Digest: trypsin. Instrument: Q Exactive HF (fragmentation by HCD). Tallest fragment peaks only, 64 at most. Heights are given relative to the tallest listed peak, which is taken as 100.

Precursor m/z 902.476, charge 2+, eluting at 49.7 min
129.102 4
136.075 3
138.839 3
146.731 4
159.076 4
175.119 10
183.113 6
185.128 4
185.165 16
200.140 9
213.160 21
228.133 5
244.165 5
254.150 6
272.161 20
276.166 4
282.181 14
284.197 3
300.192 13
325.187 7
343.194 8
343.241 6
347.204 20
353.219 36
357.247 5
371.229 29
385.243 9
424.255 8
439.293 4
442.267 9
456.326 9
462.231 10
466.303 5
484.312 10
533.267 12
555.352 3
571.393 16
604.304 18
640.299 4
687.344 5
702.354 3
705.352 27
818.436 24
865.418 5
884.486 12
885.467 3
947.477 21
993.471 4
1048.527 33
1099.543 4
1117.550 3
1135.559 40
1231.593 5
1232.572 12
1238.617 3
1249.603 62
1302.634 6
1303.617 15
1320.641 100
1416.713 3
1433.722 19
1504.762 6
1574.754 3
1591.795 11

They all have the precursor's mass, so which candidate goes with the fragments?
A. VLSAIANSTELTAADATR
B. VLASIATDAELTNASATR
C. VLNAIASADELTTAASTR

Option A.

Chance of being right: 0.99
Fragment assignments: 1320.641 -> y13, 1249.603 -> y12, 1135.559 -> y11, 353.219 -> b4-H2O, 1048.527 -> y10, 371.229 -> b4, 705.352 -> y7, 818.436 -> y8, 213.160 -> b2, 947.477 -> y9, 347.204 -> y3, 272.161 -> int(LSA), 1433.722 -> y14, 604.304 -> y6, 185.165 -> a2, 1303.617 -> y13-NH3, 282.181 -> b3-H2O, 300.192 -> b3, 533.267 -> y5, 1232.572 -> y12-NH3, 1591.795 -> y16, 484.312 -> b5, 175.119 -> y1, 462.231 -> y4, 385.243 -> int(LSAI), 1504.762 -> y15, 254.150 -> int(LSA-H2O), 1302.634 -> y13-H2O, 687.344 -> y7-H2O, 1231.593 -> y12-H2O, 466.303 -> b5-H2O, 185.128 -> int(AI), 276.166 -> y2, 159.076 -> int(SA), 555.352 -> b6, 1117.550 -> y11-H2O, 1574.754 -> y16-NH3